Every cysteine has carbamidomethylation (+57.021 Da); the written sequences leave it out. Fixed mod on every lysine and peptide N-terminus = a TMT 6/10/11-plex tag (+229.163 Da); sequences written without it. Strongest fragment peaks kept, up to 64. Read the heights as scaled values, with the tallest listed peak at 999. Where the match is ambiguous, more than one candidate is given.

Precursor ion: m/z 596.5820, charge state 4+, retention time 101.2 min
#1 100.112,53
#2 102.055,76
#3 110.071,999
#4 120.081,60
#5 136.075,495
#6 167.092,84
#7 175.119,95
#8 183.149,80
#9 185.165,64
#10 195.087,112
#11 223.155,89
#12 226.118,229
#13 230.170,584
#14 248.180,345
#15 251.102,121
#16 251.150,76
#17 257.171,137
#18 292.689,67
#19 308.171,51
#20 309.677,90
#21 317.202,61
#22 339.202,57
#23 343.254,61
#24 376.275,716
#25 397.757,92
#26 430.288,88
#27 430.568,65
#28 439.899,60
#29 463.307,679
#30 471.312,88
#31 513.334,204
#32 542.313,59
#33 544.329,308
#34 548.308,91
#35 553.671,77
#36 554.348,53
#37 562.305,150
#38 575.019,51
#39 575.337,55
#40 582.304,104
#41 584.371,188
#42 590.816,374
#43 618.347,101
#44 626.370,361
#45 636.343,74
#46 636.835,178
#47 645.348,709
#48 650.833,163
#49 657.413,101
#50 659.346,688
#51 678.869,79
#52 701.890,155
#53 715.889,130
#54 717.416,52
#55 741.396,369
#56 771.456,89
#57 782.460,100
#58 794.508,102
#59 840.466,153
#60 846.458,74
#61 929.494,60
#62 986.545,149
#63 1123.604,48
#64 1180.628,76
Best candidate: SLNLNTNHGHILVDYSK 0.99
Modified residues: only the fixed ones
Molecular formula: C100[13C]8H173N27[15N]2O31
Monoisotopic mass: 2382.3061 Da
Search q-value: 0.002
Termini: one end was not made by the enzyme
Assigned peaks: 110.071 -> imm H | 136.075 -> imm Y | 167.092 -> HG-CO internal | 195.087 -> HG internal | 223.155 -> y2-H2O++ | 230.170 -> intact tag | 251.102 -> YS internal | 251.150 -> HI internal | 308.171 -> GHI internal | 317.202 -> b1 | 376.275 -> y1 | 430.288 -> b2 | 439.899 -> b10+++ | 463.307 -> y2 | 544.329 -> b3 | 548.308 -> b13+++ | 562.305 -> b8++ | 582.304 -> b9-NH3++ | 590.816 -> b9++ | 626.370 -> y3 | 650.833 -> b10-NH3++ | 657.413 -> b4 | 659.346 -> b10++ | 715.889 -> b11++ | 741.396 -> y4 | 771.456 -> b5 | 840.466 -> y5 | 986.545 -> b7 | 1123.604 -> b8 | 1180.628 -> b9

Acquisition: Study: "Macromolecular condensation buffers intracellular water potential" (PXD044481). Sampled organism(s): Mus musculus. Recorded for this sample: material: primary lung fibroblasts; tmt channels: control, hypoosmotic, hyperosmotic, low temperature, high temperature (duplicates) mixed in one run. The sample was digested using trypsin. These are HCD spectra acquired on Q Exactive.